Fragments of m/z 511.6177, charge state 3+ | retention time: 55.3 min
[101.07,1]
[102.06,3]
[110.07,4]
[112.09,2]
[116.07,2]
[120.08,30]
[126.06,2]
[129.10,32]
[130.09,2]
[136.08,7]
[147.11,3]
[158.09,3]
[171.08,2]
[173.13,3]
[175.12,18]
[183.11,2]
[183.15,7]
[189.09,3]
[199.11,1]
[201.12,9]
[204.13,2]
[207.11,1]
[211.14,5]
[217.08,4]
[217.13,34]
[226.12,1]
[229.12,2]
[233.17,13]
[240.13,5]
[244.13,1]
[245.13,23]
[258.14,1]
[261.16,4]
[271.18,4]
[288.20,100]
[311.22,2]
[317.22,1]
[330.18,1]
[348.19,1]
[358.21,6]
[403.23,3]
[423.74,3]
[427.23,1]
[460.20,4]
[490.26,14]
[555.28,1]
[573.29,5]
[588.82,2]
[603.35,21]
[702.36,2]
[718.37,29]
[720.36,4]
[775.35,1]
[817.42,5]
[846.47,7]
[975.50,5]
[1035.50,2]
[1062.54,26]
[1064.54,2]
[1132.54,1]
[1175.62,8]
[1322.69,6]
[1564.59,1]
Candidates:
  LPFLSEKDISDIR (0.99)
Modifications: none; Formula: C69H113N17O22; Calculated monoisotopic mass: 1531.8246 Da; Intensity explained: 82%; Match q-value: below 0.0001; Observed mass: 1531.831 Da; Order taken from the database: L1-P2
Identified fragments: 102.06 E immonium; 112.09 R-NH3 immonium; 120.08 F immonium; 158.09 y1-NH3; 173.13 int. LS-CO; 175.12 y1; 183.11 int. LS-H2O; 183.15 a2; 189.09 int. SE-CO; 201.12 int. LS; 211.14 b2; 217.08 int. SE; 217.13 int. PF-CO; 229.12 int. DI; 233.17 int. FL-CO; 240.13 int. EK-H2O; 244.13 int. KD; 245.13 int. PF; 258.14 int. EK; 261.16 int. FL; 271.18 y2-NH3; 288.20 y2; 330.18 int. FLS-H2O; 348.19 int. FLS; 358.21 b3; 403.23 y3; 423.74 y7++; 460.20 int. SEKD; 490.26 y4; 603.35 y5; 718.37 y6; 846.47 y7; 975.50 y8; 1062.54 y9; 1175.62 y10; 1322.69 y11

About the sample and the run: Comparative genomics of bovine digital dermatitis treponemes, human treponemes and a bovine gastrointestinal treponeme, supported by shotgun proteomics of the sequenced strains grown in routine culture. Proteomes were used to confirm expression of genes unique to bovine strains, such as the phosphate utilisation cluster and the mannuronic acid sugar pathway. Conditions of this sample: material: cell pellet. The proteins had been digested by trypsin. MS used: Q Exactive.